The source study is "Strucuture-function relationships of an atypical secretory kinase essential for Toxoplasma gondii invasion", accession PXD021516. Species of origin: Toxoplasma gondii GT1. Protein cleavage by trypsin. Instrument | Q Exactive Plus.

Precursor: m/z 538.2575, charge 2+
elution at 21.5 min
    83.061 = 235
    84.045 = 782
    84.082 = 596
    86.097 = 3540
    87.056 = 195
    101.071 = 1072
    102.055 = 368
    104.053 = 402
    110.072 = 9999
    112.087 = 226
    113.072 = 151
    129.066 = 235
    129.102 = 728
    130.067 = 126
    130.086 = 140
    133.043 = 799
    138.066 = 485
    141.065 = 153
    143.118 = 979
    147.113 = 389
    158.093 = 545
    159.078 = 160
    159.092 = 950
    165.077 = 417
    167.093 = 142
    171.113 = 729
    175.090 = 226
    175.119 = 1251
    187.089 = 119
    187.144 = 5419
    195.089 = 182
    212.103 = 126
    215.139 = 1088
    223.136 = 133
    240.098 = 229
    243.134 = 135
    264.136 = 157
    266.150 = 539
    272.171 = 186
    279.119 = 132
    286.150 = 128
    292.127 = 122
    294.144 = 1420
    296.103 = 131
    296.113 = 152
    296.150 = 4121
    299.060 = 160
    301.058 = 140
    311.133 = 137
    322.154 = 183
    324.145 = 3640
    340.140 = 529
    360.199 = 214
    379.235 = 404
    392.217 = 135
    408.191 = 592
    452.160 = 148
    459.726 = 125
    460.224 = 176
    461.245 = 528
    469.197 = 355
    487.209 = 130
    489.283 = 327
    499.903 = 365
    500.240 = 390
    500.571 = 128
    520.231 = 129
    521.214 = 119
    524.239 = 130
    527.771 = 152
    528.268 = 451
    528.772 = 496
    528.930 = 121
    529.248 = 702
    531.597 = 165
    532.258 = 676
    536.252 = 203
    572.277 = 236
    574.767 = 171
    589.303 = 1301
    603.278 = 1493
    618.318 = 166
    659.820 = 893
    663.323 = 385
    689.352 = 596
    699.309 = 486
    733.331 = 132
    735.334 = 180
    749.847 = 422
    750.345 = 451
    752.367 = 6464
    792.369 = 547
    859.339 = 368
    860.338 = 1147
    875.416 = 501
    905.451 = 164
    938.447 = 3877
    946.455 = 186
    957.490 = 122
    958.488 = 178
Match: HWYQTGGAR (0.99)
Mods: none
Chemical formula: C48H66N16O13
Theoretical neutral mass: 1074.4995 Da
Error: +0.9 ppm
Bonds covered: 6 of 8
Protein match: Rhoptry neck protein RON2 (TGGT1_300100, S7UGV9)
Location: 468-476
Protein's organism: Toxoplasma gondii
Neutral mass: 1074.500 Da
Explained peaks:
84.045  imm. Q-NH3
101.071  imm. Q
110.072  imm. H
112.087  imm. R-NH3
129.066  internal GA
158.093  y1-NH3
159.092  imm. W
175.119  y1
264.136  internal YQ-CO
286.150  y3-NH3
292.127  internal YQ
296.150  a2
324.145  b2
360.199  y4
461.245  y5
469.197  b3-H2O
487.209  b3
529.248  parent-H2O 2+
572.277  y6-NH3
589.303  y6
735.334  y7-NH3
752.367  y7
938.447  y8